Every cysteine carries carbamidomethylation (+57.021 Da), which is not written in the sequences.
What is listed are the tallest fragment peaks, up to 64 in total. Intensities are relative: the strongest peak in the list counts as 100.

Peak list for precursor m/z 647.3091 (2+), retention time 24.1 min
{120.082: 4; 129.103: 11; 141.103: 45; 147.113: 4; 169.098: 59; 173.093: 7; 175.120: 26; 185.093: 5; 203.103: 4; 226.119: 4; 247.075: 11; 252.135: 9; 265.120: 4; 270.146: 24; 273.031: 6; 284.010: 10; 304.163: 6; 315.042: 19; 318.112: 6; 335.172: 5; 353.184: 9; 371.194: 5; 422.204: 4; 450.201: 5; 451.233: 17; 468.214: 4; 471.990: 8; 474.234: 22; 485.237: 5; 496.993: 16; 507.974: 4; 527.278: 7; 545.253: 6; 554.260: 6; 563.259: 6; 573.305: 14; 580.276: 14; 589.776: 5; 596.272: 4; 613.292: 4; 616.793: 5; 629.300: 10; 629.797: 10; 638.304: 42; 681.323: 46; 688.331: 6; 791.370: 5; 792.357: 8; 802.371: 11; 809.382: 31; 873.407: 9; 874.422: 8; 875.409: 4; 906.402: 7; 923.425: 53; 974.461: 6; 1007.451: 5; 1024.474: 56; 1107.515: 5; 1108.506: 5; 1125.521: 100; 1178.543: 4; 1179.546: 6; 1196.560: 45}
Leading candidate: PATTNQTEFER
Certainty: 0.99
Share of listed intensity explained: 74%; From protein: Cyclin-dependent kinase 9 (CDK9, P50750); Protein's organism: Homo sapiens; Neutral mass: 1292.604 Da; Residues whose order the peaks leave open: none
Peak labels: y9 = 1125.52 | b2 = 169.10 | y8 = 1024.47 | y7 = 923.43 | y5 = 681.32 | y10 = 1196.56 | a2 = 141.10 | precursor-H2O++ = 638.30 | y6 = 809.38 | y1 = 175.12 | b3 = 270.15 | y3 = 451.23 | y4 = 580.28 | b4-H2O = 353.18 | b3-H2O = 252.14 | y6-NH3 = 792.36 | int(AT) = 173.09 | y7-NH3 = 906.40 | y2 = 304.16 | y9++ = 563.26 | y9-H2O++ = 554.26 | y10-H2O isotope = 1179.55 | b4 = 371.19 | b5 = 485.24 | int(TT-H2O) = 185.09 | y10-H2O++ = 589.78 | y6-H2O = 791.37 | y9-H2O = 1107.52 | y8-NH3 = 1007.45 | b5-NH3 = 468.21 | b6-NH3 = 596.27 | int(TT) = 203.10 | Imm-F = 120.08 | b6 = 613.29 | y10-H2O = 1178.54

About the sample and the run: Derived from Homo sapiens. Spectra were acquired by HCD fragmentation.